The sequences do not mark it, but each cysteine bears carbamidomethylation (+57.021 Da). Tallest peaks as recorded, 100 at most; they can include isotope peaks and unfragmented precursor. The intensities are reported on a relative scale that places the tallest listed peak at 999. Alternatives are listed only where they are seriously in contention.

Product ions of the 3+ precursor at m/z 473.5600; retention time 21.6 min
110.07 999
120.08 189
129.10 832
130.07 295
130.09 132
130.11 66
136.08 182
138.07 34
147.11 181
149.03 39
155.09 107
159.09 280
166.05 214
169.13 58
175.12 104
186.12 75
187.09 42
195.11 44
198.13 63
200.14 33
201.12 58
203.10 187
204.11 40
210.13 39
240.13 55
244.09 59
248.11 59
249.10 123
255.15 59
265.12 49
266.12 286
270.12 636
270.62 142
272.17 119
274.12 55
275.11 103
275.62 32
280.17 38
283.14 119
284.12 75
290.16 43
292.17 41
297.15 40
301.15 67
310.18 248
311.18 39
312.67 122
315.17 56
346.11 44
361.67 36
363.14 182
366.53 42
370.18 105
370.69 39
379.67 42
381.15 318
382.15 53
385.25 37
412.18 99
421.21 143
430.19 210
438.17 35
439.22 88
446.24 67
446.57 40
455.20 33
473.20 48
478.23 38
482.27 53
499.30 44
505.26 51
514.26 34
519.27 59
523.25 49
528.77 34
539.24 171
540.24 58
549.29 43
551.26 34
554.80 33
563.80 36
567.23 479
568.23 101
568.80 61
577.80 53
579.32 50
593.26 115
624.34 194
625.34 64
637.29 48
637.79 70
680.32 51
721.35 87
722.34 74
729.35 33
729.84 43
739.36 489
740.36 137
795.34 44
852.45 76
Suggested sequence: HQDWLN(deam)GKEYK
How sure: confident
Elemental formula: C64H91N17O20; Monoisotopic mass: 1417.6626 Da; Mass error: -3.1 ppm; Bonds covered: 8 of 10; Precursor neutral mass: 1417.658 Da; Residues whose order the peaks leave open: H1-Q2, G7-K8
Ions assigned:
- 110.07: Imm-H
- 129.10: y1-H2O
- 739.36: y6
- 567.23: b4
- 381.15: b3
- 266.12: b2
- 159.09: Imm-W
- 310.18: y2
- 430.19: internal N(deam)GKE
- 624.34: y5
- 363.14: b3-H2O
- 136.08: Imm-Y
- 147.11: y1
- 539.24: a4
- 421.21: y3-H2O
- 740.36: y6 13C
- 130.09: y1-NH3
- 249.10: b2-NH3
- 312.67: y5²⁺
- 370.18: y6²⁺
- 275.11: b4-H2O²⁺
- 568.23: b4 13C
- 439.22: y3
- 721.35: y6-H2O
- 852.45: y7
- 284.12: b4²⁺
- 186.12: internal GK
- 722.34: y6-NH3
- 301.15: internal N(deam)GK
- 130.11: y1-H2O 13C
- 625.34: y5 13C
- 248.11: b2-H2O
- 244.09: internal QD
- 540.24: a4 13C
- 315.17: internal GKE
- 382.15: b3 13C
- 680.32: b5
- 795.34: b6
- 292.17: y2-H2O
- 297.15: internal GKE-H2O
- 311.18: y2 13C
- 370.69: y6²⁺ 13C
- 478.23: internal GKEY
- 361.67: y6-NH3²⁺
- 275.62: b4-H2O²⁺ 13C

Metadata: Sample: Homo sapiens. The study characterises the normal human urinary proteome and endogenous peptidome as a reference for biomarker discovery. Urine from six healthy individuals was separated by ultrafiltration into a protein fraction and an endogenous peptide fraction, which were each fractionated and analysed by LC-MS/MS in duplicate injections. Recorded for this sample: material: urine; clinical group: healthy; extract: protein fraction (ultrafiltration retentate, digested); fraction: fraction 7-9; method: LC-MS/MS, Q Exactive. Fragmentation | HCD.